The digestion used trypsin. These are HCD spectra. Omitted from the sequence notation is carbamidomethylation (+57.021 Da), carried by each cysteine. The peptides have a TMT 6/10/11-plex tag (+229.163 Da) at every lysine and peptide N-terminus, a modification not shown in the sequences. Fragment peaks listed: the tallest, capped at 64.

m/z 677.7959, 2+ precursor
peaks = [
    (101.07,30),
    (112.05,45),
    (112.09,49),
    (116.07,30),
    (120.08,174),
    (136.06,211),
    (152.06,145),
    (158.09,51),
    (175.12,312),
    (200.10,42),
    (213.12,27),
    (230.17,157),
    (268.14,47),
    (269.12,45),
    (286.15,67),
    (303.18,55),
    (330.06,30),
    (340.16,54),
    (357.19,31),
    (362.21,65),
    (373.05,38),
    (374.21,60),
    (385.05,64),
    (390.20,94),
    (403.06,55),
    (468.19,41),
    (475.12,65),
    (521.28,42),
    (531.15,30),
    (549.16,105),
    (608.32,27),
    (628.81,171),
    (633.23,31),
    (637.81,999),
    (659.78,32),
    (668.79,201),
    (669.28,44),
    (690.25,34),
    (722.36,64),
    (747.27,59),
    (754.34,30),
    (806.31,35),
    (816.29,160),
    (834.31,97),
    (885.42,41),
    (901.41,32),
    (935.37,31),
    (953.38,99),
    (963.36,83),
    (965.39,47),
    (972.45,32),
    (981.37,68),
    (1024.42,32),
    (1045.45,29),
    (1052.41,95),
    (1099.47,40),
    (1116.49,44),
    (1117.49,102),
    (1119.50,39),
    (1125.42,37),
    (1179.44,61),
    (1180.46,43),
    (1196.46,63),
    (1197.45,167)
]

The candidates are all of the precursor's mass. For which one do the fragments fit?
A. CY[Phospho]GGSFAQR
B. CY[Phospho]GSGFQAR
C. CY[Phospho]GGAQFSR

Chosen: A (CY[Phospho]GGSFAQR). b and y ion matches: 14 for A, 11 for B and 9 for C.

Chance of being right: 99%
Ion assignments:
101.07	imm Q
112.09	imm R-NH3
120.08	imm F
158.09	y1-NH3
175.12	y1
200.10	internal AQ
230.17	intact tag
286.15	y2-NH3
303.18	y2
357.19	y3-NH3
362.21	a1
374.21	y3
390.20	b1
521.28	y4
608.32	y5
628.81	p-H3PO4++
633.23	b2
668.79	p-H2O++
669.28	p-NH3++
690.25	b3
722.36	y7
747.27	b4
806.31	a5
816.29	b5-H2O
834.31	b5
953.38	a6
963.36	b6-H2O
965.39	y8
981.37	b6
1024.42	a7
1052.41	b7